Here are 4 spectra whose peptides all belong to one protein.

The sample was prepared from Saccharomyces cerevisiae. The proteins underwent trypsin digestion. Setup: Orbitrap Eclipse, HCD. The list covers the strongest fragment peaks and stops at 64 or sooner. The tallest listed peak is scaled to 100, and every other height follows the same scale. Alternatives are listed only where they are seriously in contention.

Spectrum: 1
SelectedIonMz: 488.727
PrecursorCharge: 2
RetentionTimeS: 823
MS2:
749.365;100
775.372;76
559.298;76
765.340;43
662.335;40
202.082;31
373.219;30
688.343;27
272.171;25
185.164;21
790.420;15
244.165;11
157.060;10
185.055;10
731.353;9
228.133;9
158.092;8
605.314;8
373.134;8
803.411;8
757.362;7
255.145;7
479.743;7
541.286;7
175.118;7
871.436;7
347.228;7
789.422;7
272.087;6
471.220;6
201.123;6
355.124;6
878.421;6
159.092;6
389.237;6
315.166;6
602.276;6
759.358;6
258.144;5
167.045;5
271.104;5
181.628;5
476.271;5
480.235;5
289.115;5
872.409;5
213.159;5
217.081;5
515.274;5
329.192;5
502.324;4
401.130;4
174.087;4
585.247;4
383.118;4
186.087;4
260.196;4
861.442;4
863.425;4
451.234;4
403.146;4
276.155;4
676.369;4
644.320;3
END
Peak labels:
mz,ion
158.09,y1-NH3
159.09,imm. W
174.09,a2
175.12,y1
185.06,b2-NH3
202.08,b2
217.08,internal-SE
255.15,y2-NH3
271.10,b3-H2O
272.09,b3-NH3
272.17,y2
289.12,b3
373.22,y3
401.13,b4-NH3
541.29,y4-H2O
559.30,y4
688.34,y5
757.36,y6-H2O
775.37,y6
Likeliest peptide: SNSEWTPR (prob. 0.99)

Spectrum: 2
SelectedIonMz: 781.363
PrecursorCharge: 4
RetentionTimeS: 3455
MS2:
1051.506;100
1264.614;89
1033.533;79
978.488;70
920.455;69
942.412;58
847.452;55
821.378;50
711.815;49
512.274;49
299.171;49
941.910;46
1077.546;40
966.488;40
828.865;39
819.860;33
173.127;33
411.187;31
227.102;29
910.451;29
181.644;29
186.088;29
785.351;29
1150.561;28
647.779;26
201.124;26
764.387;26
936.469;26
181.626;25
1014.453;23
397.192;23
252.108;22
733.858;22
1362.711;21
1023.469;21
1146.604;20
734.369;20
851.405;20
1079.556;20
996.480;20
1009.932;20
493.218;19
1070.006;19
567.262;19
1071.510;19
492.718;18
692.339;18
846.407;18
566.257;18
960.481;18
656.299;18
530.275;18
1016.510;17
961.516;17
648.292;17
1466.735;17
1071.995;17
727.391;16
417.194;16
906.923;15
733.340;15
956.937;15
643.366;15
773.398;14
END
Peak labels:
mz,ion
252.11,b2
411.19,b7²⁺
492.72,b8²⁺
493.22,b8²⁺ M+1
530.28,y9-H2O²⁺
566.26,b9²⁺
647.78,b10²⁺
711.82,b11²⁺
733.86,y12²⁺
785.35,b12²⁺
819.86,b13-H2O²⁺
821.38,b7
828.87,b13²⁺
847.45,y7
941.91,b15²⁺
942.41,b15²⁺ M+1
960.48,y8-H2O
978.49,y8
996.48,y16²⁺
1014.45,b16-H2O²⁺
1070.01,y17²⁺
1077.55,y9
1466.74,y12
Likeliest peptide: HNFLDGHYFYQFSPEYVMDTNKLEK (prob. 0.99)

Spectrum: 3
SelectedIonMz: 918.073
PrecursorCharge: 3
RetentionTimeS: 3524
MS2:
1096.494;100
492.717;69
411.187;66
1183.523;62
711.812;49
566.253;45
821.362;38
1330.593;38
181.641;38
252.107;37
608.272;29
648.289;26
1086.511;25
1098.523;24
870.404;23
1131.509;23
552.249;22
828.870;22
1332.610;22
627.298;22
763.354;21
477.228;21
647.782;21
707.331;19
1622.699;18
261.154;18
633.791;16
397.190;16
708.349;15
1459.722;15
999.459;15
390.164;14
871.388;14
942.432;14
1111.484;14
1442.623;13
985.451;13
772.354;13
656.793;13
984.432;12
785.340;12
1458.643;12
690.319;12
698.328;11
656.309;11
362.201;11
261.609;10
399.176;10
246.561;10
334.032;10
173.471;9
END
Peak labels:
mz,ion
252.11,b2
261.15,y2
362.20,y3
390.16,internal-PEY
399.18,b3
411.19,b7²⁺
477.23,y4
492.72,b8²⁺
566.25,b9²⁺
608.27,y5
647.78,b10²⁺
648.29,b10²⁺ M+1
656.79,y11-H2O²⁺
690.32,y6-NH3
707.33,y6
711.81,b11²⁺
785.34,b12²⁺
821.36,b7
828.87,b13²⁺
870.40,y7
984.43,b8
1096.49,y9
1131.51,b9
1183.52,y10
1330.59,y11
1458.64,y12
Likeliest peptide: HNFLDGHYFYQFSPEYVMDTNK (prob. 0.99)

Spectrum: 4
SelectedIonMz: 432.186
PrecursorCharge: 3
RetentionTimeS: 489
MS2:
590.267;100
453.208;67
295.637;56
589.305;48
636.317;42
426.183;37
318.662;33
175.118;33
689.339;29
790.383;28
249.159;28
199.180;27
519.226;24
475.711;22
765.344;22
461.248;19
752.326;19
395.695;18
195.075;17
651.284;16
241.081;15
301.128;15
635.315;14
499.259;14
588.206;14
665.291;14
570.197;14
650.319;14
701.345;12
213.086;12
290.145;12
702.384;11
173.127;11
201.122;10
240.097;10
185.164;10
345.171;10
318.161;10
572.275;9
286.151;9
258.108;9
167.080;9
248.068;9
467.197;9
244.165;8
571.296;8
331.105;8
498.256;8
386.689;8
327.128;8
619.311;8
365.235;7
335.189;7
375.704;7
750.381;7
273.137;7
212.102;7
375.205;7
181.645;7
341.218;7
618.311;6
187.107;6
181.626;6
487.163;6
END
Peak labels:
mz,ion
173.13,internal-TV-CO
175.12,y1
201.12,internal-TV
240.10,b2-H2O
241.08,b2-NH3
248.07,internal-SC[Carbamidomethyl]
258.11,b2
290.15,y2
295.64,y4²⁺
301.13,internal-HY
327.13,b3-H2O
345.17,y5²⁺
386.69,y6-H2O²⁺
395.70,y6²⁺
426.18,precursor-H2O³⁺
453.21,y3
467.20,y7-NH3²⁺
475.71,y7²⁺
487.16,b4-H2O
519.23,y8²⁺
588.21,b5-H2O
590.27,y4
689.34,y5
790.38,y6
Likeliest peptide: QESC[Carbamidomethyl]TVHYDR (prob. 0.99)

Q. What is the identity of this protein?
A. Vacuolar membrane-associated protein IML1 (IML1, P47170).